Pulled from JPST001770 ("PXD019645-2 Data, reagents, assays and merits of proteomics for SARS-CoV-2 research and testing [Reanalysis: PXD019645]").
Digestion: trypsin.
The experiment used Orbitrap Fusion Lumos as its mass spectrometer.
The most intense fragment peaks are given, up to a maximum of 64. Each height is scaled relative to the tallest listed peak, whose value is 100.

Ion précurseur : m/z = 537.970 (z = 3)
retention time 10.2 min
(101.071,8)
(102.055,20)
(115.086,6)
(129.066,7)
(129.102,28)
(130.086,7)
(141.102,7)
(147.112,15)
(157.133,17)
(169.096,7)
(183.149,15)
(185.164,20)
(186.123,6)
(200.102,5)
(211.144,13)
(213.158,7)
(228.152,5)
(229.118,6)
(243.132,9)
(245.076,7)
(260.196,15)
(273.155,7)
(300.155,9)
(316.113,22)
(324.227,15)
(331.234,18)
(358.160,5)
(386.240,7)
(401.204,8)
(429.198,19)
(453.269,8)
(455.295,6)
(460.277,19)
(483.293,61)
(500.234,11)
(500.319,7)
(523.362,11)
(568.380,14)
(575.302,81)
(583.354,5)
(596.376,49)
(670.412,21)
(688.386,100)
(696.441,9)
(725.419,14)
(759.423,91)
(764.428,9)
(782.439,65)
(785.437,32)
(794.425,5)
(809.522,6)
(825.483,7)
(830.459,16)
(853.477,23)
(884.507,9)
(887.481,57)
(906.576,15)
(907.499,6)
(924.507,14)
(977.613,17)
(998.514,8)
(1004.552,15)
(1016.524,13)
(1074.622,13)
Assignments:
mz,ion
688.39,y(6)
759.42,y(7)
575.30,y(5)
782.44,b(8)
483.29,b(5)
887.48,y(9)
596.38,b(6)
129.10,y(1)-H2O
853.48,b(9)
316.11,int. DEA
102.06,imm(E)
460.28,y(4)
429.20,int. ALDE
331.23,y(3)
830.46,y(8)
260.20,y(2)
147.11,y(1)
324.23,int. PIL
183.15,int. PI-CO
924.51,b(10)
568.38,a(6)
725.42,b(7)
211.14,int. PI
1016.52,y(10)
243.13,int. LE
300.16,int. LEG
764.43,b(8)-H2O
453.27,int. PILE
101.07,int. GA-CO
998.51,y(10)-H2O
245.08,int. DE
130.09,y(1)-NH3
273.16,b(3)
129.07,int. GA
825.48,a(9)
455.30,a(5)
229.12,int. LD
186.12,int. GK
200.10,int. GAA
358.16,int. LDE
Top candidate: SGKPILEGAALDEALK (0.99)
Share of listed intensity explained: 78%